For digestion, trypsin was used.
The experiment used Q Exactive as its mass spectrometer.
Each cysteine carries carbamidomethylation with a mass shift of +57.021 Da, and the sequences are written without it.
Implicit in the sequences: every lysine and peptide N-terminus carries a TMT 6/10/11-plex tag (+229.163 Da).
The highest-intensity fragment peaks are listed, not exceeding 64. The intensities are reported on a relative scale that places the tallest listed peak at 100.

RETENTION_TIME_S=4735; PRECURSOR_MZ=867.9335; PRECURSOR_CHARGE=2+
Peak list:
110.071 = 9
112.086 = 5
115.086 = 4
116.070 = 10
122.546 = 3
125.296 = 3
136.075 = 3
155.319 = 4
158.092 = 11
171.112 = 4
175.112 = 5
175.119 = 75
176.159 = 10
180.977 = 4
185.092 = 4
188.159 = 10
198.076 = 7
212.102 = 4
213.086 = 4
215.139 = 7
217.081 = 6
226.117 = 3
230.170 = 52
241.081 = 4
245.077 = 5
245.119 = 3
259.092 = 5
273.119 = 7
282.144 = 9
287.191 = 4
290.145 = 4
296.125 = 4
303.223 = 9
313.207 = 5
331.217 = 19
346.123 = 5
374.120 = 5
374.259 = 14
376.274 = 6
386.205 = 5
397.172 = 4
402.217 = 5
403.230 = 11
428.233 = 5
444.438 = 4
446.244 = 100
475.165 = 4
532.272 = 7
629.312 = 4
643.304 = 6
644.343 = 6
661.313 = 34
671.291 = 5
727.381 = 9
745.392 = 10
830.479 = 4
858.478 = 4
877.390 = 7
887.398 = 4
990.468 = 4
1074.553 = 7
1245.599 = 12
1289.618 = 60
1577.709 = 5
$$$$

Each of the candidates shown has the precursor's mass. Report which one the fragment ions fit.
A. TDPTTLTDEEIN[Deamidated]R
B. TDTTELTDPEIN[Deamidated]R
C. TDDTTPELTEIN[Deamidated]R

A (TDPTTLTDEEIN[Deamidated]R). Match counts for b and y ions: 14 for A, 7 for B and 7 for C.

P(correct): 99%
Marked peaks: {"imm R-17": 112.086, "y1-17": 158.092, "y1": 175.119, "DP-28 internal": 185.092, "DP internal": 213.086, "TL internal": 215.139, "TD internal": 217.081, "whole tag": 230.170, "EE-18 internal": 241.081, "DE internal": 245.077, "EE internal": 259.092, "y2-17": 273.119, "y2": 290.145, "a1": 303.223, "b1": 331.217, "TDE internal": 346.123, "DEE internal": 374.120, "y3-17": 386.205, "y3": 403.230, "b2-18": 428.233, "b2": 446.244, "TDEE internal": 475.165, "y4": 532.272, "PTTLTD internal": 629.312, "y5-18": 643.304, "b4": 644.343, "y5": 661.313, "b5-18": 727.381, "b5": 745.392, "a6": 830.479, "b6": 858.478, "y7": 877.390, "y8": 990.468, "b8": 1074.553, "y11": 1289.618}